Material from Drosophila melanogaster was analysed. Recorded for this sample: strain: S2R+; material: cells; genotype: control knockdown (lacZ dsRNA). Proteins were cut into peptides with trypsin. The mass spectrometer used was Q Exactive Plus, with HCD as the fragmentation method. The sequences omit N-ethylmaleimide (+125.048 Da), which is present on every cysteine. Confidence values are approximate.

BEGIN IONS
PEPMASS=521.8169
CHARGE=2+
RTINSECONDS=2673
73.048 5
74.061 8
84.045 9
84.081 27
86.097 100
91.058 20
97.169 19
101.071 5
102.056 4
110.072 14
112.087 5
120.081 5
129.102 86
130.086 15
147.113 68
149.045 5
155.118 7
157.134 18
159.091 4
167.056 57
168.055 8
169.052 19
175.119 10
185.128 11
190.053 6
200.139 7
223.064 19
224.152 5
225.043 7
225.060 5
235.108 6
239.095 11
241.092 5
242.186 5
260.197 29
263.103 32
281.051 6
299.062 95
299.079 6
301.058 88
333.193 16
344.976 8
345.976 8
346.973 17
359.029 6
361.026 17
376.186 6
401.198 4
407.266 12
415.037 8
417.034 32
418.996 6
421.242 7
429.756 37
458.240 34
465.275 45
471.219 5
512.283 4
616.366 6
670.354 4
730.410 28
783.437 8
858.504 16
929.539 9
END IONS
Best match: IAKNENILK (confidence 0.99)
Modifications: none
Bonds covered: 7 of 8
Source protein: Aspartyl-tRNA synthetase, mitochondrial, isoform D (AspRS-m, M9PDL2)
Location: 278-286
Explained peaks: 86.10 -> imm. L/I, 129.10 -> y1-H2O, 147.11 -> y1, 465.28 -> y8(2+), 429.76 -> y7(2+), 260.20 -> y2, 730.41 -> y6, 84.08 -> imm. K-NH3, 157.13 -> a2, 858.50 -> y7, 130.09 -> y1-NH3, 185.13 -> b2, 929.54 -> y8, 84.05 -> imm. E-H2O, 783.44 -> b7, 421.24 -> y7-NH3(2+), 616.37 -> y5, 471.22 -> internal NENI, 242.19 -> y2-H2O, 670.35 -> b6, 102.06 -> imm. E